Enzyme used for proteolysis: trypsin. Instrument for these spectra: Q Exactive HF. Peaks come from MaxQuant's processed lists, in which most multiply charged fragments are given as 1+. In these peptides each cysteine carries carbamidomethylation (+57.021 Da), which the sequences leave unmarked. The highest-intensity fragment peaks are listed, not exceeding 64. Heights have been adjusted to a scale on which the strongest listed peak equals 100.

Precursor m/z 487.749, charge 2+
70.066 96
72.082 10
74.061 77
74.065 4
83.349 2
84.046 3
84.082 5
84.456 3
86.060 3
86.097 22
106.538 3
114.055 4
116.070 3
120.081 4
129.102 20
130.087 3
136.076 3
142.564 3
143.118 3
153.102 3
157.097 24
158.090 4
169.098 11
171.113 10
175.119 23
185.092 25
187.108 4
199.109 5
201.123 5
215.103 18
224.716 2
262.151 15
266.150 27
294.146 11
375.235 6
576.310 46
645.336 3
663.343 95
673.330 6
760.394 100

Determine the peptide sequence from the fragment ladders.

Charge 2+ and m/z 487.749 put the neutral mass of the precursor at 973.483 Da.

The y-ion series, read from the C-terminus, with a start of 19.018 (water plus a proton):
y1 175.119: +156.101 = R
y2 262.151: +87.032 = S
y3 375.235: +113.084 = L/I
y5 576.310: +201.075 = possibly N + S (order not shown)
y6 663.343: +87.033 = S
y7 760.394: +97.051 = P
Mass difference, last y ion to MH+: 214.10 = possibly D + V (order not shown)

b ladder from the N-terminus, baseline proton = 1.007:
b1 114.055: +113.048 = A with the terminal +42.01
b2 215.103: +101.048 = T

Reading, N- to C-terminus: (+42.01)-ATPS<gap 201.075>LSR (unresolved stretches are given as masses). Each L may be isoleucine.

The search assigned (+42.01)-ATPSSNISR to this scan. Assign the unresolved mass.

201.075 Da is SN, whose residues add up to 201.075.
Its calculated mass is 973.483 Da, and the precursor gives 973.483.

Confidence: secure
Explained peaks: imm(P) = 70.066; imm(T) = 74.061; a1+ = 86.060; imm(L/I) = 86.097; b1+ = 114.055; internal-PS-CO = 157.097; y1-NH3+ = 158.090; internal-TP-CO = 171.113; y1+ = 175.119; internal-PS = 185.092; a2+ = 187.108; internal-TP = 199.109; internal-IS = 201.123; b2+ = 215.103; y2+ = 262.151; b3-H2O+ = 294.146; y3+ = 375.235; y5+ = 576.310; y6-H2O+ = 645.336; y6+ = 663.343; y7+ = 760.394